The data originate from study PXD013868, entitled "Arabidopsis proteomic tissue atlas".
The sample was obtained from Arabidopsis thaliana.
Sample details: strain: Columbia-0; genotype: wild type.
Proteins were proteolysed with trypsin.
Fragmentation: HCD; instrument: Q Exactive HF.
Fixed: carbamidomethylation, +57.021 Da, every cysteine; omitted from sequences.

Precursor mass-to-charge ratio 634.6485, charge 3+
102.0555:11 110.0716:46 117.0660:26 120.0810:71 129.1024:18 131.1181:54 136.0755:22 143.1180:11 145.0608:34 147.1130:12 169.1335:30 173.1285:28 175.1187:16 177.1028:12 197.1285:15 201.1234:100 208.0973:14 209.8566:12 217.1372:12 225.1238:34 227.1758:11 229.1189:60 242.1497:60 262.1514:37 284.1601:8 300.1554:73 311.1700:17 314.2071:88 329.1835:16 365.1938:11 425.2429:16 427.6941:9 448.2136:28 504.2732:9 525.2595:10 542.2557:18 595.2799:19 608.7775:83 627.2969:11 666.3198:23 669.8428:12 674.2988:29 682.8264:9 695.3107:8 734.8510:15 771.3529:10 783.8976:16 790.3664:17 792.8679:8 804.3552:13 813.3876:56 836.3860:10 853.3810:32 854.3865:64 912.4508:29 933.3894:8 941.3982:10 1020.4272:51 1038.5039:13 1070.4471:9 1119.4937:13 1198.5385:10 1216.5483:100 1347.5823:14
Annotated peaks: 147.1130 [y1 +K], 542.2557 [y4 +HEE], 804.3552 [y6 +FD], 933.3894 [y7 +E], 1020.4272 [y8 +S], 1119.4937 [y9 +V], 1216.5483 [y10 +P], 608.7775 [y10^2], 1347.5823 [y11 +M], 674.2988 [y11^2], 525.2595 [y13^3 +IL], 242.1497 [b2 +LQ], 329.1835 [b3 +S], 129.1024 [y1-H2O], 1198.5385 [y10-H2O], 225.1238 [b2-NH3], 311.1700 [b3-H2O], 425.2429 [b4-NH3], 284.1601 [int PVS], 314.2071 [int SIL], 102.0555 [imm E], 110.0716 [imm H], 120.0810 [imm F]
Rank 1: LQSILMPVSEFDHEEK
ID confidence: 99%
Mods: none; Calculated monoisotopic mass: 1900.9241 Da; Bonds covered: 10 of 15; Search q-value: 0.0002; Observed mass: 1900.924 Da